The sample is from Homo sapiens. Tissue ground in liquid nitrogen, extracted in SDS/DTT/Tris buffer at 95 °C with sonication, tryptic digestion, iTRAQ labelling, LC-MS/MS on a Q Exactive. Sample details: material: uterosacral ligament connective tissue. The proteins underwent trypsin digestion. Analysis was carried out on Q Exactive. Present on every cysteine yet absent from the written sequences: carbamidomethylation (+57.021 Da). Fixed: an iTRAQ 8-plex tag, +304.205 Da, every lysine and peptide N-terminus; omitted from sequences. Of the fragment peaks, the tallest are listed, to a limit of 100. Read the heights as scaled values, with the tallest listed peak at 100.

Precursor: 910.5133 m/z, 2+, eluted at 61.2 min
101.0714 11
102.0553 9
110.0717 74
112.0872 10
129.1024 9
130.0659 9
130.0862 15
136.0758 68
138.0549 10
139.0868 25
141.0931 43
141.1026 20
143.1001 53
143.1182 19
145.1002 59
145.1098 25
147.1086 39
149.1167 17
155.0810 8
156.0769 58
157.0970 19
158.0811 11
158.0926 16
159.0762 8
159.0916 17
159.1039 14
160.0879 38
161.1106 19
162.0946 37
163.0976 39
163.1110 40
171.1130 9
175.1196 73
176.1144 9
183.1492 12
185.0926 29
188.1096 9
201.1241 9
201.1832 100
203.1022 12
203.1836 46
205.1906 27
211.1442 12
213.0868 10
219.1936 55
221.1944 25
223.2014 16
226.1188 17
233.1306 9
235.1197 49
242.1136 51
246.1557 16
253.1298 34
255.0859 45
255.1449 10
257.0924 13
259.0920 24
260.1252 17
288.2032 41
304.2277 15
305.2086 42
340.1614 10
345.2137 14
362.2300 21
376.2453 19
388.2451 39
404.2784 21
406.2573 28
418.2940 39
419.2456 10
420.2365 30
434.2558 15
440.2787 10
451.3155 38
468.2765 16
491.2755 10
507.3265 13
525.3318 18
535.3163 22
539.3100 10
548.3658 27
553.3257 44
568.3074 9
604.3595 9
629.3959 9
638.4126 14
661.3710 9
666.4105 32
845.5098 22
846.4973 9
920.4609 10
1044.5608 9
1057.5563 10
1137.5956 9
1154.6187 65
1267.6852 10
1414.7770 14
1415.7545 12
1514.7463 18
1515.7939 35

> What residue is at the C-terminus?
Arginine, written R.

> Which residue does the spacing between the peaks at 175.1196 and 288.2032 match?
The residue matching the gap of 113.0836 is leucine or isoleucine (L/I), residue mass 113.0841.

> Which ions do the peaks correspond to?
175.1196 → y1 +R
288.2032 → y2 +L
629.3959 → y5 +VLE
1057.5563 → y10
1154.6187 → y11 +P
1267.6852 → y12 +L
1414.7770 → y13 +F
406.2573 → b1 +T
553.3257 → b2 +F
666.4105 → b3 +L
158.0926 → y1-NH3
1137.5956 → y11-NH3
535.3163 → b2-H2O
1044.5608 → b8-H2O
1515.7939 → b12-NH3
525.3318 → a2
638.4126 → a3
102.0553 → imm E
112.0872 → imm R-NH3

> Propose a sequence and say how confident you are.
- TFLPGAGNEVLELR (prob. 0.99)

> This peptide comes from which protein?
DENN domain-containing protein 2B (DENND2B, P78524), residues 849 to 862.

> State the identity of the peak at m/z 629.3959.
The annotation at m/z 629.3959 is y5, which stands for the last 5 residues (VLELR), charge 1+.

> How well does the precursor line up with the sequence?
The calculated value is m/z 910.5146, and the resulting error is -1.4 ppm.